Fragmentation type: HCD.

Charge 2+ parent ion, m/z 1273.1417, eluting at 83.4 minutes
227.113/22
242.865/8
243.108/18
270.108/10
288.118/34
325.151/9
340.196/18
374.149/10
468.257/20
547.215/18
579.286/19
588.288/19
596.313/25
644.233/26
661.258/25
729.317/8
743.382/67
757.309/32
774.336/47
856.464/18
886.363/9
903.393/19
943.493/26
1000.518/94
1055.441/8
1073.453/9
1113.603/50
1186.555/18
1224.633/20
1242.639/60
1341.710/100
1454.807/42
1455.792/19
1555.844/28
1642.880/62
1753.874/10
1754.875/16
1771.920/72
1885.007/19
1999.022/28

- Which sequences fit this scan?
  ADTMQNIESTIVELGSIFQQLAH - 0.99

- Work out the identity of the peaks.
  y2 = 227.11 | internal-QN = 243.11 | b3-H2O = 270.11 | b3 = 288.12 | y3 = 340.20 | internal-MQN = 374.15 | y4 = 468.26 | b5 = 547.22 | y5-NH3 = 579.29 | y5 = 596.31 | b6-NH3 = 644.23 | b6 = 661.26 | y6 = 743.38 | b7-NH3 = 757.31 | b7 = 774.34 | y7 = 856.46 | b8-NH3 = 886.36 | b8 = 903.39 | y8 = 943.49 | y9 = 1000.52 | b10-H2O = 1073.45 | y10 = 1113.60 | b11-H2O = 1186.56 | y11-H2O = 1224.63 | y11 = 1242.64 | y12 = 1341.71 | y13 = 1454.81 | y14 = 1555.84 | y15 = 1642.88 | y16-NH3 = 1754.88 | y16 = 1771.92 | y17 = 1885.01 | y18 = 1999.02

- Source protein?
  Syntaxin-5 (STX5, Q13190), residues 270 to 292.

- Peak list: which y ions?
  y2, y3, y4, y5, y6, y7, y8, y9, y10, y11, y12, y13, y14, y15, y16, y17 and y18.

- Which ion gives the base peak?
  The peak at m/z 1341.710 is assigned to y12, which represents the last 12 residues (VELGSIFQQLAH), charge 1+.